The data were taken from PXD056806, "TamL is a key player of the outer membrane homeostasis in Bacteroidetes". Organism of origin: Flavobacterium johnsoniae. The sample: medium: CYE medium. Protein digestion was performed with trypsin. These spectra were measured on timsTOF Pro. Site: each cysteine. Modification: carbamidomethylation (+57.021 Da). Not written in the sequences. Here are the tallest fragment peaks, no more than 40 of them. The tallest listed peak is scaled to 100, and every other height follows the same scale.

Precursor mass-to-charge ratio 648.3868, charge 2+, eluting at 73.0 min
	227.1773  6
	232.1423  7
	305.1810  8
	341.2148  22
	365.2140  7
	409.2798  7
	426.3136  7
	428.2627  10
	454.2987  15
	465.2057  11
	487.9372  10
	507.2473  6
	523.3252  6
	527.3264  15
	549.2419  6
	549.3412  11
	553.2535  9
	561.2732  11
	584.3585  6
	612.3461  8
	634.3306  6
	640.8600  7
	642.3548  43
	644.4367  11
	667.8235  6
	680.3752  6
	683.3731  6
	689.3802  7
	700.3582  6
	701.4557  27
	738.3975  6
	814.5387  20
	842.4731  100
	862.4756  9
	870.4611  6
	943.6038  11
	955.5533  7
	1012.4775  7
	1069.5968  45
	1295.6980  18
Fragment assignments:
232.14 y(2)
428.26 y(4)
527.33 y(5)
642.35 y(6)
842.47 y(8)
955.55 y(9)
1069.60 y(10)
227.18 b(2)
341.21 b(3)
454.30 b(4)
523.33 b(5)-H2O
Best match: IINISLDVPVGR - confident, 99%
Modifications: none
Chemical formula: C58H102N16O17
Share of listed intensity explained: 51%
Bonds covered: 7 of 11
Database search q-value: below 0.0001
Neutral mass: 1294.759 Da